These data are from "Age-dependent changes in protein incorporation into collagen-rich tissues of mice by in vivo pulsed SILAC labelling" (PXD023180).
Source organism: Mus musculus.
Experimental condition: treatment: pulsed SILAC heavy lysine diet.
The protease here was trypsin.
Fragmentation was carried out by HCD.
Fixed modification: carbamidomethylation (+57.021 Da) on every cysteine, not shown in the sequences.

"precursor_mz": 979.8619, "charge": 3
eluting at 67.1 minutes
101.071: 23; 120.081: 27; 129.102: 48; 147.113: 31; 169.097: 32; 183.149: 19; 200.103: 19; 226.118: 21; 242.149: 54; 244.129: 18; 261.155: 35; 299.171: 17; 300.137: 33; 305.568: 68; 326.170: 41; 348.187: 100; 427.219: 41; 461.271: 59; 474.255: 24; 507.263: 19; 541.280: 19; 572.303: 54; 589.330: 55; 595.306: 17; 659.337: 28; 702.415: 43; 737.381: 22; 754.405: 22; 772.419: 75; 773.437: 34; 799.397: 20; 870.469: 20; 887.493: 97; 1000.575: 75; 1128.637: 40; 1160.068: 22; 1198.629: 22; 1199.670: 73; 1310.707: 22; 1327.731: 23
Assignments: {"y3": 348.187, "y8": 887.493, "b7": 772.419, "y9": 1000.575, "y11": 1199.670, "y4": 461.271, "y5": 589.330, "b5": 572.303, "internal-LQ": 242.149, "y1-H2O": 129.102, "y6": 702.415, "internal-PLDT": 427.219, "internal-PLD": 326.170, "y10": 1128.637, "y2": 261.155, "internal-PAM": 300.137, "internal-PA": 169.097, "y1": 147.113, "b6": 659.337, "y12": 1327.731, "immonium Q": 101.071, "y12-NH3": 1310.707, "b7-H2O": 754.405, "b11": 1198.629, "b2-H2O": 226.118, "y16++": 870.469, "internal-PAMLQ": 541.280, "internal-QA": 200.103, "b2": 244.129, "internal-INA": 299.171, "internal-PLDTPA": 595.306}
What it could be:
1. DKTNISLPLDTPAMLQAQINALQISNK - 99%
Chemical formula: C127H217N35O42S
Error: -0.1 ppm
Share of listed intensity explained: 83%
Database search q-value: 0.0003